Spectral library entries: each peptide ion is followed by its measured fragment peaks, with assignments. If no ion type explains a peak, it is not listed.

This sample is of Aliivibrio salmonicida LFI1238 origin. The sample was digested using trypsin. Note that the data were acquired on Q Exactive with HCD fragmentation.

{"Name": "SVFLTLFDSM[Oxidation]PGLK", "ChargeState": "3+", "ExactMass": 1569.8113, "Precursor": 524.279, "peakList": [[120.081, 100, "imm. F"], [129.102, 7, "y1-18"], [130.086, 5, "y1-17"], [143.118, 2, "GL-28 internal"], [147.113, 7, "y1"], [155.081, 7, "PG internal"], [159.113, 50, "y3(2+)"], [171.113, 2, "GL internal"], [187.108, 18, "b2"], [187.144, 13, "LT-28 internal"], [197.128, 4, "LT-18 internal"], [215.139, 10, "LT internal"], [233.165, 18, "FL-28 internal"], [235.107, 4, "FD-28 internal"], [247.144, 2, "VF internal"], [260.197, 3, "y2"], [261.159, 12, "FL internal"], [263.102, 5, "FD internal"], [268.165, 6, "PGL internal"], [316.165, 4, "b3-18"], [317.218, 4, "y3"], [334.176, 12, "b3"], [344.197, 18, "FLT-18 internal"], [362.207, 9, "FLT internal"], [396.260, 3, "y4-18"], [414.270, 45, "y4"], [429.251, 2, "b4-18"], [447.262, 3, "b4"], [530.297, 8, "b5-18"], [548.307, 3, "b5"], [561.306, 3, "y5"], [584.340, 7, "y6-64"], [643.382, 3, "b6-18"], [648.337, 12, "y6"], [699.366, 14, "y7-64"], [763.364, 17, "y7"], [846.434, 10, "y8-64"], [910.432, 10, "y8"], [959.522, 2, "y9-64"], [1023.519, 2, "y9"], [1060.570, 3, "y10-64"], [1124.568, 2, "y10"]]}
Estimated probability: 0.99

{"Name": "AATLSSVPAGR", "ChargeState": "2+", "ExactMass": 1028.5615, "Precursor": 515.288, "peakList": [[72.081, 10, "imm. V"], [74.061, 29, "imm. T"], [86.097, 54, "imm. L/I"], [112.087, 6, "imm. R-17"], [115.087, 30, "a2"], [143.081, 45, "b2"], [155.081, 5, "AT-18 internal"], [158.092, 6, "y1-17"], [169.097, 10, "PA internal"], [169.133, 10, "VP-28 internal"], [173.092, 10, "AT internal"], [175.119, 27, "y1"], [187.144, 66, "TL-28 internal"], [197.128, 8, "VP internal"], [201.123, 8, "LS internal"], [215.139, 25, "TL internal"], [216.134, 17, "a3"], [226.118, 68, "b3-18"], [244.129, 71, "b3"], [268.166, 5, "VPA internal"], [302.170, 7, "TLS internal"], [339.202, 15, "b4-18"], [355.197, 5, "SVPA internal"], [383.203, 16, "y4-17"], [400.230, 100, "y4"], [426.236, 5, "b5-18"], [435.246, 9, "y9-18(2+)"], [470.762, 6, "y10-18(2+)"], [499.298, 20, "y5"], [586.330, 43, "y6"], [655.351, 5, "y7-18"], [673.362, 98, "y7"], [786.447, 14, "y8"]]}
Estimated probability: 0.99

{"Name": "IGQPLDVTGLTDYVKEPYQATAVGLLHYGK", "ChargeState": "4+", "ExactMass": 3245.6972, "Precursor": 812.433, "peakList": [[229.118, 8, "LD internal"], [233.129, 12, "PY-28 internal"], [240.134, 10, "KE-18 internal"], [258.145, 9, "KE internal"], [261.123, 10, "PY internal"], [271.176, 16, "a3"], [283.140, 8, "GQP internal"], [299.171, 61, "b3"], [301.130, 15, "HY internal"], [326.171, 100, "PLD internal"], [349.190, 15, "y3-18"], [367.198, 35, "y3"], [380.145, 11, "TDY internal"], [389.182, 22, "PYQ internal"], [421.256, 11, "GLLH internal"], [425.239, 33, "PLDV internal"], [443.761, 8, "y8(2+)"], [504.257, 47, "y4"], [526.288, 13, "PLDVT internal"], [617.340, 20, "y5"], [730.425, 11, "y6"], [759.411, 8, "y14(2+)"], [787.446, 76, "y7"], [886.515, 41, "y8"], [887.978, 10, "y16(2+)"], [957.552, 31, "y9"], [1058.602, 28, "y10"], [1076.550, 9, "y19(2+)"], [1127.082, 13, "y20(2+)"], [1129.638, 26, "y11"], [1212.135, 11, "y22(2+)"], [1257.696, 8, "y12"], [1262.660, 14, "y23(2+)"], [1369.708, 9, "y25(2+)"], [1517.813, 40, "y14"], [1646.857, 10, "y15"]]}
Estimated probability: 0.99